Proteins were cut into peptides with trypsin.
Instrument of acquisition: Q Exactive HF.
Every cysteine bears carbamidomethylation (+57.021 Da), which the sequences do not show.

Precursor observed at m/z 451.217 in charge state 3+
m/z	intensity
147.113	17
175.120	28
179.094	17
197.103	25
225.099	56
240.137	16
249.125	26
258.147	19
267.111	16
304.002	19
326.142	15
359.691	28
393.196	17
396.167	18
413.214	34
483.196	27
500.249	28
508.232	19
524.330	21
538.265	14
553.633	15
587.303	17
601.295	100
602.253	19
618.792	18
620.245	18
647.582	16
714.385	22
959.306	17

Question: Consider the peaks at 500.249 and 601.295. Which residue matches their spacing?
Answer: Difference 101.046, in line with threonine (T) (residue mass 101.048).

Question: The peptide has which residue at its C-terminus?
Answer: Lysine [K].

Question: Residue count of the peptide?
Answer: Residues: 11.

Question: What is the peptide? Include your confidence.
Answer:
1) EFHSHLTSHEK | 0.99

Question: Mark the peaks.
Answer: 147.113: y1, 197.103: HS-CO internal, 225.099: HS internal, 249.125: a2, 258.147: y2-H2O, 267.111: HE internal, 396.167: b3-H2O, 413.214: y3, 483.196: b4-H2O, 500.249: y4, 538.265: y9²⁺, 601.295: y5, 620.245: b5-H2O, 714.385: y6

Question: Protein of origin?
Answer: Centrosomal protein of 135 kDa (CEP135, Q66GS9), residues 1044 to 1054.